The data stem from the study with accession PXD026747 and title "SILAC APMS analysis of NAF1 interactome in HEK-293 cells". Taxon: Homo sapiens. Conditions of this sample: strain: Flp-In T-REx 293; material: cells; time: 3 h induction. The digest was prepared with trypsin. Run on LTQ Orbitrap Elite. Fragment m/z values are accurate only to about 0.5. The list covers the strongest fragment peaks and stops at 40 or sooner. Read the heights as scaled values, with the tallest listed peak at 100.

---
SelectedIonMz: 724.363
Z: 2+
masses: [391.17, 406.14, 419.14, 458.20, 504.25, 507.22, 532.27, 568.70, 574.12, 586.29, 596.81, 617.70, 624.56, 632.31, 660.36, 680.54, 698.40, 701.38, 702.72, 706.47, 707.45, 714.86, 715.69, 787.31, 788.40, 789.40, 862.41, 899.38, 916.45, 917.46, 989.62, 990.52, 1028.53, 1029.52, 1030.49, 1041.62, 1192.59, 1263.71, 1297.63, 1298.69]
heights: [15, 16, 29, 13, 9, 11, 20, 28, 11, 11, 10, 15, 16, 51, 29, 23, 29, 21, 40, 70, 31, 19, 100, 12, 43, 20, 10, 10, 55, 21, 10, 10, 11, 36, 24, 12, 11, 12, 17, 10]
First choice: IAAYLQSDQFC(cam)K(+4)
ID confidence: almost certain, 99%
Formula: C64H94[2H]4N16O20S
Calculated monoisotopic mass: 1446.7115 Da
Intensity explained: 62%
Backbone bonds with an ion: 9 of 11
Source protein: Glutathione S-transferase Mu 3 (GSTM3, P21266)
Precursor neutral mass: 1446.711 Da
Order not shown by the fragments: I1-A2, F10-C11
Peak labels:
| m/z | ion |
|---|---|
| 391.17 | a4 |
| 419.14 | b4 |
| 458.20 | y3 |
| 504.25 | a5 |
| 532.27 | b5 |
| 586.29 | y4 |
| 596.81 | y9²⁺ |
| 632.31 | y10²⁺ |
| 660.36 | b6 |
| 701.38 | y5 |
| 715.69 | precursor-H2O²⁺ |
| 788.40 | y6 |
| 789.40 | y6 iso1 |
| 862.41 | b8 |
| 899.38 | y7-NH3 |
| 916.45 | y7 |
| 917.46 | y7 iso1 |
| 990.52 | b9 |
| 1029.52 | y8 |
| 1030.49 | y8 iso1 |
| 1192.59 | y9 |
| 1263.71 | y10 |
| 1297.63 | b11 |
| 1298.69 | b11 iso1 |